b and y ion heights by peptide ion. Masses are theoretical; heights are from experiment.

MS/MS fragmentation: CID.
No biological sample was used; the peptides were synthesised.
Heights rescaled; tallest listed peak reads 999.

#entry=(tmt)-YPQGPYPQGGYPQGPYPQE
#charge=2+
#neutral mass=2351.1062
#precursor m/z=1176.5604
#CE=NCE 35
373.17 Th, 80 (y3)
393.23 Th, 50 (b1)
536.24 Th, 20 (y4)
618.34 Th, 70 (b3)
633.29 Th, 30 (y5)
675.37 Th, 20 (b4)
690.31 Th, 150 (y6)
772.42 Th, 10 (b5)
818.37 Th, 30 (y7)
915.42 Th, 999 (y8)
935.48 Th, 250 (b6)
1032.54 Th, 10 (b7)
1078.48 Th, 60 (y9)
1135.51 Th, 150 (y10)
1160.59 Th, 60 (b8)
1192.53 Th, 30 (y11)
1217.62 Th, 40 (b9)
1274.64 Th, 50 (b10)
1417.64 Th, 200 (y13)
1437.70 Th, 969 (b11)
1534.75 Th, 10 (b12)
1662.81 Th, 180 (b13)
1677.75 Th, 10 (y15)
1719.83 Th, 60 (b14)
1734.78 Th, 50 (y16)
1959.89 Th, 60 (y18)
1979.95 Th, 170 (b16)

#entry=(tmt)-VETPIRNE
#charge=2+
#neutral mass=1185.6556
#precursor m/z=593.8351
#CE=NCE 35
262.10 Th, 70 (y2)
314.67 Th, 30 (y5 2+)
329.24 Th, 380 (b1)
418.20 Th, 60 (y3)
458.28 Th, 819 (b2)
463.29 Th, 959 (b6 2+)
520.31 Th, 999 (b7 2+)
531.29 Th, 110 (y4)
559.33 Th, 679 (b3)
628.34 Th, 330 (y5)
656.38 Th, 20 (b4)
729.39 Th, 699 (y6)
769.47 Th, 609 (b5)
858.43 Th, 509 (y7)
925.57 Th, 10 (b6)

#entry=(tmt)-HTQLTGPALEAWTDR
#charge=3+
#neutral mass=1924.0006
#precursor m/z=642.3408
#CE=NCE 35
234.64 Th, 20 (b2 2+)
289.14 Th, 60 (y4 2+)
290.15 Th, 90 (y2)
298.67 Th, 170 (b3 2+)
355.21 Th, 170 (b4 2+)
367.23 Th, 60 (b1)
389.18 Th, 10 (y6 2+)
391.19 Th, 220 (y3)
405.74 Th, 140 (b5 2+)
434.25 Th, 390 (b6 2+)
445.72 Th, 20 (y7 2+)
468.28 Th, 80 (b2)
482.77 Th, 170 (b7 2+)
518.29 Th, 969 (b8 2+)
529.77 Th, 999 (y9 2+)
558.28 Th, 420 (y10 2+)
574.83 Th, 879 (b9 2+)
577.27 Th, 549 (y4)
596.34 Th, 220 (b3)
608.80 Th, 170 (y11 2+)
648.31 Th, 400 (y5)
665.34 Th, 120 (y12 2+)
674.87 Th, 470 (b11 2+)
709.42 Th, 260 (b4)
729.37 Th, 10 (y13 2+)
767.91 Th, 220 (b12 2+)
777.35 Th, 879 (y6)
779.90 Th, 50 (y14 2+)
810.47 Th, 450 (b5)
818.44 Th, 150 (b13 2+)
867.49 Th, 470 (b6)
875.95 Th, 90 (b14 2+)
890.44 Th, 380 (y7)
961.47 Th, 80 (y8)
1035.58 Th, 50 (b8)
1058.53 Th, 330 (y9)
1115.55 Th, 210 (y10)
1148.66 Th, 20 (b9)
1216.60 Th, 80 (y11)
1329.68 Th, 10 (y12)

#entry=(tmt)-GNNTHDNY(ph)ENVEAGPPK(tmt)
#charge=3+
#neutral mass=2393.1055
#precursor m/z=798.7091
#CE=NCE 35
285.69 Th, 40 (y3 2+)
376.28 Th, 160 (y1)
377.20 Th, 60 (b5 2+)
414.24 Th, 80 (y6 2+)
434.71 Th, 10 (b6 2+)
463.78 Th, 10 (y7 2+)
473.33 Th, 100 (y2)
491.73 Th, 30 (b7 2+)
515.28 Th, 20 (b3)
570.38 Th, 549 (y3)
613.25 Th, 40 (b8 2+)
616.33 Th, 30 (b4)
627.40 Th, 559 (y4)
677.77 Th, 120 (b9 2+)
698.44 Th, 340 (y5)
706.84 Th, 20 (y10 2+)
734.79 Th, 549 (b10 2+)
753.38 Th, 80 (b5)
763.86 Th, 60 (y11 2+)
784.32 Th, 539 (b11 2+)
821.37 Th, 10 (y12 2+)
827.48 Th, 270 (y6)
848.84 Th, 699 (b12 2+)
868.41 Th, 60 (b6)
884.36 Th, 749 (b13 2+)
912.87 Th, 999 (b14 2+)
926.55 Th, 50 (y7)
961.40 Th, 20 (b15 2+)
982.45 Th, 20 (b7)
1040.59 Th, 30 (y8)
1169.64 Th, 10 (y9)
1225.48 Th, 10 (b8)
1354.53 Th, 10 (b9)

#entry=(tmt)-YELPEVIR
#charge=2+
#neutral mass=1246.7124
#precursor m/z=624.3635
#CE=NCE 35
175.12 Th, 20 (y1)
288.20 Th, 20 (y2)
387.27 Th, 480 (y3)
393.23 Th, 160 (b1)
522.28 Th, 699 (b2)
613.37 Th, 290 (y5)
635.36 Th, 519 (b3)
726.45 Th, 589 (y6)
732.41 Th, 40 (b4)
855.49 Th, 360 (y7)
861.46 Th, 999 (b5)
960.52 Th, 659 (b6)
1073.61 Th, 330 (b7)

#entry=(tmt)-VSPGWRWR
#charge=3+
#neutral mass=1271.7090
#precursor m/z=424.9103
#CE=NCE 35
175.12 Th, 270 (y1)
259.15 Th, 20 (y3 2+)
329.24 Th, 190 (b1)
352.19 Th, 80 (y4 2+)
361.20 Th, 480 (y2)
380.70 Th, 60 (y5 2+)
416.27 Th, 999 (b2)
429.23 Th, 90 (y6 2+)
456.77 Th, 749 (b6 2+)
472.75 Th, 380 (y7 2+)
513.32 Th, 60 (b3)
517.30 Th, 40 (y3)
549.81 Th, 500 (b7 2+)
570.34 Th, 729 (b4)
756.42 Th, 60 (b5)
857.45 Th, 10 (y6)
944.48 Th, 10 (y7)

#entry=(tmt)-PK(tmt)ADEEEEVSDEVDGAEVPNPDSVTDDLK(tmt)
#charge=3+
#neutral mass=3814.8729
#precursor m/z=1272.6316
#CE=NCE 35
376.28 Th, 10 (y1)
435.78 Th, 20 (b4 2+)
489.36 Th, 40 (y2)
500.30 Th, 10 (b5 2+)
604.39 Th, 40 (y3)
609.82 Th, 10 (y9 2+)
629.34 Th, 20 (b7 2+)
684.48 Th, 10 (b2)
693.86 Th, 30 (b8 2+)
715.37 Th, 80 (y11 2+)
719.41 Th, 20 (y4)
743.40 Th, 60 (b9 2+)
764.91 Th, 30 (y12 2+)
786.91 Th, 10 (b10 2+)
820.46 Th, 50 (y5)
844.42 Th, 120 (b11 2+)
870.54 Th, 60 (b4)
908.95 Th, 90 (b12 2+)
919.53 Th, 20 (y6)
958.48 Th, 80 (b13 2+)
999.59 Th, 10 (b5)
1000.50 Th, 10 (y17 2+)
1006.56 Th, 110 (y7)
1015.99 Th, 290 (b14 2+)
1044.50 Th, 60 (b15 2+)
1080.02 Th, 140 (b16 2+)
1121.59 Th, 20 (y8)
1122.54 Th, 10 (y19 2+)
1128.63 Th, 20 (b6)
1144.54 Th, 759 (b17 2+)
1194.08 Th, 999 (b18 2+)
1215.59 Th, 10 (y21 2+)
1218.64 Th, 150 (y9)
1242.61 Th, 10 (b19 2+)
1299.63 Th, 80 (b20 2+)
1332.68 Th, 20 (y10)
1386.72 Th, 30 (b8)
1405.67 Th, 60 (b22 2+)
1429.74 Th, 729 (y11)
1485.78 Th, 50 (b9)
1498.72 Th, 30 (b24 2+)
1528.81 Th, 90 (y12)
1531.19 Th, 20 (y26 2+)
1606.75 Th, 40 (b26 2+)
1657.85 Th, 30 (y13)
1664.27 Th, 40 (b27 2+)
1687.84 Th, 20 (b11)
1720.81 Th, 20 (b28 2+)
1728.89 Th, 10 (y14)
1785.91 Th, 60 (y15)
1816.89 Th, 10 (b12)
1900.93 Th, 20 (y16)
1915.95 Th, 10 (b13)

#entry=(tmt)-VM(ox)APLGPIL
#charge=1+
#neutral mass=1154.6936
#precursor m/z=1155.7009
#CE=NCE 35
329.24 Th, 40 (b1)
342.24 Th, 10 (y3)
399.26 Th, 40 (y4)
476.27 Th, 220 (b2)
547.31 Th, 500 (b3)
609.40 Th, 539 (y6)
644.36 Th, 60 (b4)
680.43 Th, 150 (y7)
757.45 Th, 490 (b5)
814.47 Th, 669 (b6)
827.47 Th, 90 (y8)
911.52 Th, 50 (b7)
1024.61 Th, 999 (b8)

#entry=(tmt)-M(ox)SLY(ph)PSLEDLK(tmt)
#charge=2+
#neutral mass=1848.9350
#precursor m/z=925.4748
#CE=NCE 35
376.28 Th, 240 (y1)
377.21 Th, 180 (b1)
464.24 Th, 80 (b2)
489.36 Th, 999 (y2)
577.32 Th, 90 (b3)
604.39 Th, 180 (y3)
733.43 Th, 140 (y4)
820.35 Th, 430 (b4)
846.51 Th, 120 (y5)
917.40 Th, 320 (b5)
933.55 Th, 20 (y6)
1030.60 Th, 659 (y7)
1117.52 Th, 20 (b7)
1246.56 Th, 80 (b8)
1273.63 Th, 130 (y8)
1361.59 Th, 400 (b9)
1386.71 Th, 100 (y9)
1473.74 Th, 160 (y10)
1474.67 Th, 230 (b10)

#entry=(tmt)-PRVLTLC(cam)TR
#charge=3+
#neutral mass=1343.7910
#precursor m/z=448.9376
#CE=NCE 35
175.12 Th, 375 (y1)
242.17 Th, 833 (b2 2+)
275.14 Th, 83 (y4 2+)
276.17 Th, 166 (y2)
291.70 Th, 166 (b3 2+)
325.67 Th, 83 (y5 2+)
327.22 Th, 42 (b1)
348.24 Th, 166 (b4 2+)
382.21 Th, 83 (y6 2+)
398.77 Th, 375 (b5 2+)
436.20 Th, 874 (y3)
455.31 Th, 333 (b6 2+)
483.32 Th, 83 (b2)
509.79 Th, 42 (y8 2+)
535.32 Th, 999 (b7 2+)
549.28 Th, 874 (y4)
585.85 Th, 708 (b8 2+)
650.33 Th, 999 (y5)
695.48 Th, 42 (b4)
763.41 Th, 208 (y6)
796.52 Th, 42 (b5)
862.48 Th, 166 (y7)
909.61 Th, 42 (b6)

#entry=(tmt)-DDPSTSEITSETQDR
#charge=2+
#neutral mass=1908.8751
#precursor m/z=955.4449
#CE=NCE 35
345.20 Th, 150 (b1)
460.22 Th, 849 (b2)
519.25 Th, 70 (y4)
644.31 Th, 20 (b4)
648.29 Th, 10 (y5)
735.33 Th, 40 (y6)
745.36 Th, 20 (b5)
832.39 Th, 20 (b6)
836.37 Th, 70 (y7)
961.43 Th, 60 (b7)
1074.52 Th, 80 (b8)
1078.50 Th, 30 (y9)
1165.53 Th, 60 (y10)
1175.56 Th, 30 (b9)
1262.59 Th, 10 (b10)
1266.58 Th, 30 (y11)
1353.61 Th, 20 (y12)
1391.64 Th, 60 (b11)
1450.67 Th, 999 (y13)
1565.69 Th, 70 (y14)
1735.77 Th, 100 (b14)

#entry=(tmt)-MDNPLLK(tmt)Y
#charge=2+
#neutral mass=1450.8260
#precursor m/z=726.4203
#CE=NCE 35
361.21 Th, 110 (b1)
431.78 Th, 10 (y5 2+)
476.24 Th, 999 (b2)
539.34 Th, 300 (y2)
590.28 Th, 380 (b3)
635.88 Th, 859 (b7 2+)
652.42 Th, 200 (y3)
687.33 Th, 60 (b4)
765.51 Th, 70 (y4)
800.42 Th, 190 (b5)
862.56 Th, 539 (y5)
913.50 Th, 220 (b6)
976.60 Th, 779 (y6)
1091.63 Th, 170 (y7)

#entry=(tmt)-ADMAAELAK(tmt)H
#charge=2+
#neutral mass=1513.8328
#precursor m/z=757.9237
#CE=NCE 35
301.21 Th, 30 (b1)
416.23 Th, 190 (b2)
513.33 Th, 70 (y2)
547.27 Th, 60 (b3)
584.37 Th, 70 (y3)
618.31 Th, 80 (b4)
680.39 Th, 999 (b9 2+)
689.35 Th, 749 (b5)
697.46 Th, 100 (y4)
818.39 Th, 140 (b6)
826.50 Th, 50 (y5)
897.54 Th, 80 (y6)
931.48 Th, 90 (b7)
968.57 Th, 60 (y7)
1002.51 Th, 90 (b8)
1099.61 Th, 150 (y8)
1214.64 Th, 30 (y9)
1359.77 Th, 70 (b9)

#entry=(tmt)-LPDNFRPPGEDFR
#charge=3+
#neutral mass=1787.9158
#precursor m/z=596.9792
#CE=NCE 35
322.19 Th, 529 (y2)
343.25 Th, 40 (b1)
437.21 Th, 10 (y3)
486.78 Th, 70 (b6 2+)
555.33 Th, 120 (b3)
617.80 Th, 170 (y10 2+)
676.86 Th, 50 (b10 2+)
723.84 Th, 50 (y12 2+)
734.38 Th, 999 (b11 2+)
807.91 Th, 10 (b12 2+)
816.45 Th, 30 (b5)
817.38 Th, 60 (y7)